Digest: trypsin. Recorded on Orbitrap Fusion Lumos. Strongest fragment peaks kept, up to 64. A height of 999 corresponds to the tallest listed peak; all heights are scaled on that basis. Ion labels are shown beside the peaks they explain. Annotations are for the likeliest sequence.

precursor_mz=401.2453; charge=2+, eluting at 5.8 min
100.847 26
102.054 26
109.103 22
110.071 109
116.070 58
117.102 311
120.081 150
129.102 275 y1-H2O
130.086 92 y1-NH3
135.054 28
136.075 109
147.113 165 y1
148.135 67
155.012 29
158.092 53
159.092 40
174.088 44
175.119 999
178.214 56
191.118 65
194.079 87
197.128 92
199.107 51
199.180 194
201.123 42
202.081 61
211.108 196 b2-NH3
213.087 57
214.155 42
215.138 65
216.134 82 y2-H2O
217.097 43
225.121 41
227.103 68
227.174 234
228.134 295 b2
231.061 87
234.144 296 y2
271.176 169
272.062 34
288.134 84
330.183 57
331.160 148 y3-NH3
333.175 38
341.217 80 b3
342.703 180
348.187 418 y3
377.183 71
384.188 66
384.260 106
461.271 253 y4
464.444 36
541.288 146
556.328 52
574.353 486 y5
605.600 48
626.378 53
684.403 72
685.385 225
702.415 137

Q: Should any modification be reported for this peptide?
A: Negative.

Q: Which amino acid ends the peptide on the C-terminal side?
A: That is lysine (K).

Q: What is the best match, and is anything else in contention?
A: NLILNSK - 95%

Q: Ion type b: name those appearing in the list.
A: b2 and b3.